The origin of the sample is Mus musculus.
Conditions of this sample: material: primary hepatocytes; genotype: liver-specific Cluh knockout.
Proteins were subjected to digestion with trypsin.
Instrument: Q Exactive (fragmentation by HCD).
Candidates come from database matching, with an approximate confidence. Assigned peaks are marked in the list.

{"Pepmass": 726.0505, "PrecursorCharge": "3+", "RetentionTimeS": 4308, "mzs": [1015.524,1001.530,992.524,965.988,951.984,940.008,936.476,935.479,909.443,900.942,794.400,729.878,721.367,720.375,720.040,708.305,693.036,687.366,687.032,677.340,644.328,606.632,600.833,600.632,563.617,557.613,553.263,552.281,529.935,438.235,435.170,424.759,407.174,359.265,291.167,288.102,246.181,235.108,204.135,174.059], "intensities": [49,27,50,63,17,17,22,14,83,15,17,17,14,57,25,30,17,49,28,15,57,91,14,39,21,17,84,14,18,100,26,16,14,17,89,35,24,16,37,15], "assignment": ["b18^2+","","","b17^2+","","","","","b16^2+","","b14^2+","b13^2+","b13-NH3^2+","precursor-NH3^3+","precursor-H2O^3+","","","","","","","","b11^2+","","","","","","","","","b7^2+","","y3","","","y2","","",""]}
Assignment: RRLPVPEAGSHEEETELVK
Match probability: 90%
Elemental formula: C93H154N28O32
Error: +0.6 ppm
Intensity explained: 29%
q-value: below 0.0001
Taxon: Mus musculus
Precursor neutral mass: 2175.130 Da
Order taken from the database: R1-E7, A8-H11, T15-E16